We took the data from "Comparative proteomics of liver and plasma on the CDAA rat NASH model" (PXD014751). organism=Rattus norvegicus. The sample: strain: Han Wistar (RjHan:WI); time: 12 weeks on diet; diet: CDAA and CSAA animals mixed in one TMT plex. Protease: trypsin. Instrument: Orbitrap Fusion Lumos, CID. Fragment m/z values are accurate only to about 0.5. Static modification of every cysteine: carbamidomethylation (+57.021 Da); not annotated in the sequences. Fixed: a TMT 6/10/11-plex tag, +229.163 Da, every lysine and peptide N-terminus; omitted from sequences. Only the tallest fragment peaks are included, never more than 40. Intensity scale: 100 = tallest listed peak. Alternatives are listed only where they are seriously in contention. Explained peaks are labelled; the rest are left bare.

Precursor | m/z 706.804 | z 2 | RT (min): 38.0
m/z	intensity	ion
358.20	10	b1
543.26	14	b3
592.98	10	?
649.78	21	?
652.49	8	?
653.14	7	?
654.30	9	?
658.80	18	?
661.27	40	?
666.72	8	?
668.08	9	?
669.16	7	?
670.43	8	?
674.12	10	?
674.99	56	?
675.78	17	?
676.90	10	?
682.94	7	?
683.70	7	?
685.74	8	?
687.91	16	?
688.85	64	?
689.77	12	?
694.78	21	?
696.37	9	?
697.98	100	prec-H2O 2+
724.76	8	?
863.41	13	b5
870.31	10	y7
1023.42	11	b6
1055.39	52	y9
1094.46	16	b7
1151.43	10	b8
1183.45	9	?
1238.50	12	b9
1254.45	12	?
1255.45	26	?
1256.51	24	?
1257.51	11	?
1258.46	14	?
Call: QGQCCCAGSR (0.99)
Cleavages seen: 7 of 9
Protein match: Aldehyde dehydrogenase, mitochondrial (Aldh2, P11884)
Protein positions: 317-326
Precursor neutral mass: 1411.593 Da
Termini: one end was not made by the enzyme
Order not fixed by the main ion series: G2-Q3